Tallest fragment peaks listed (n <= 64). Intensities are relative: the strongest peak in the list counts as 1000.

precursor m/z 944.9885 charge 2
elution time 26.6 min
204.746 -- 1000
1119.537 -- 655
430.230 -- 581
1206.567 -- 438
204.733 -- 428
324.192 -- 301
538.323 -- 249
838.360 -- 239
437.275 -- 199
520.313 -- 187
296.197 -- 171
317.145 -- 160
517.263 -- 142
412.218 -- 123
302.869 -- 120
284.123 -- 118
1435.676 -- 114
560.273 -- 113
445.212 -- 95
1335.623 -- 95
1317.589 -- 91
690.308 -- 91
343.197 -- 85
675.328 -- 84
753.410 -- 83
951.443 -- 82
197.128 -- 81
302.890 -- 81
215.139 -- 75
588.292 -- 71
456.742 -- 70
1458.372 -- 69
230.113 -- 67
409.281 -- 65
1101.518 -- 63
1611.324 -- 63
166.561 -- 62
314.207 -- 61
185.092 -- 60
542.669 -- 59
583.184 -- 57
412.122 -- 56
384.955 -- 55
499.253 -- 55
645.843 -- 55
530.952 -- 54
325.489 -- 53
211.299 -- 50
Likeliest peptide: QIVLTQSPAIM(+31.99)SASPGEK 0.45; else QIVLTQSPALM(+31.99)SASPGEK 0.45
These differ only by I and L, which have the same mass.
Observed mass: 1887.962 Da
Fragment ions for the leading candidate:
mz,ion
185.092,internal SP
197.128,internal LT-18
215.139,internal LT
230.113,internal TQ
284.123,internal PGE
296.197,internal VLT-18
314.207,internal VLT
317.145,internal TQS
324.192,b3-17
343.197,internal LTQ
412.218,y4-18
430.230,y4
437.275,b4-17
445.212,internal PAIM(+31.99)
499.253,y5-18
517.263,y5
538.323,b5-17
560.273,y11^2
588.292,y6
675.328,y7
753.410,b7-17
838.360,y8
951.443,y9
1101.518,y11-18
1119.537,y11
1206.567,y12
1317.589,y13-17
1435.676,y14

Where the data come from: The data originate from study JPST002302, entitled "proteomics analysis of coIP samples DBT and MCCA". Sample species: Mus musculus. Conditions of this sample: treatment: IgG control pull-down. The digestion used trypsin. Instrument: Q Exactive (fragmentation by HCD).